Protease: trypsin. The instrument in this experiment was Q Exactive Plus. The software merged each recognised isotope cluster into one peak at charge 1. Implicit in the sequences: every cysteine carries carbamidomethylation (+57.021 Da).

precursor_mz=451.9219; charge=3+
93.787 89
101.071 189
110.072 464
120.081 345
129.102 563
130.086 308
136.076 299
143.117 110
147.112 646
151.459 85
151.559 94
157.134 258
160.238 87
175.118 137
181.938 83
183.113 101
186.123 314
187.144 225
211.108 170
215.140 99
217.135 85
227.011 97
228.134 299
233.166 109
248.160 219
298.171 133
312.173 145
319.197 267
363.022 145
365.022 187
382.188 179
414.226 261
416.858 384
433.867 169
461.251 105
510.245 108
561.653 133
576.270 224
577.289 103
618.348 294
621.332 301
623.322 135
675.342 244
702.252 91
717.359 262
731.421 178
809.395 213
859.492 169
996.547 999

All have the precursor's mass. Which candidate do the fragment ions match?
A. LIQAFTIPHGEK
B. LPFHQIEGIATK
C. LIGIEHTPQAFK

Option B: LPFHQIEGIATK.

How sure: confident
Annotation:
y9: 996.55
y1: 147.11
y1-H2O: 129.10
immonium H: 110.07
immonium F: 120.08
y1-NH3: 130.09
y6: 618.35
y3: 319.20
y11^3+: 414.23
y2: 248.16
immonium Q: 101.07
int. PFH: 382.19
y7: 731.42
y8: 859.49
b5^2+: 312.17
b5: 623.32
int. PFHQ: 510.25